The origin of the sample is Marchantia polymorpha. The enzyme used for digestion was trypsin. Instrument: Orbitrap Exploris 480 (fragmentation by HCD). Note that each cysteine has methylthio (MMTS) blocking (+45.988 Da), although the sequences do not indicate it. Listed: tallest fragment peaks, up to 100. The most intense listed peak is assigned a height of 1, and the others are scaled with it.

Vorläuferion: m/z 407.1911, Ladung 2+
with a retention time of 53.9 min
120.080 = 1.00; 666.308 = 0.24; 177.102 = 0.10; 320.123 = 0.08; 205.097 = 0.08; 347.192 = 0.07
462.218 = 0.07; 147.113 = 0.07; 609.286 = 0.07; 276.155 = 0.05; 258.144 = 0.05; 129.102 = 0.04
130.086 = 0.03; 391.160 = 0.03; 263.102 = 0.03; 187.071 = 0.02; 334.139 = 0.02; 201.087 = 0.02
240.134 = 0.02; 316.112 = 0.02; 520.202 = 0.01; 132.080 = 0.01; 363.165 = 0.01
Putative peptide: FGFDAEK (confidence 99%)
Elemental formula: C38H52N8O12; Share of listed intensity explained: 97%; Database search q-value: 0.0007; Protein match: Uncharacterized protein (AXG93_773s1860, A0A176WCI0); Location: 128-134; Observed mass: 812.368 Da
Fragment annotation:
147.113	y1
276.155	y2
347.192	y3
462.218	y4
609.286	y5
666.308	y6
205.097	b2
129.102	y1-H2O
130.086	y1-NH3
258.144	y2-H2O
177.102	a2
187.071	internal DA
201.087	internal AE
263.102	internal FD
316.112	internal DAE
320.123	internal GFD
334.139	internal FDA
391.160	internal GFDA
120.080	Imm-F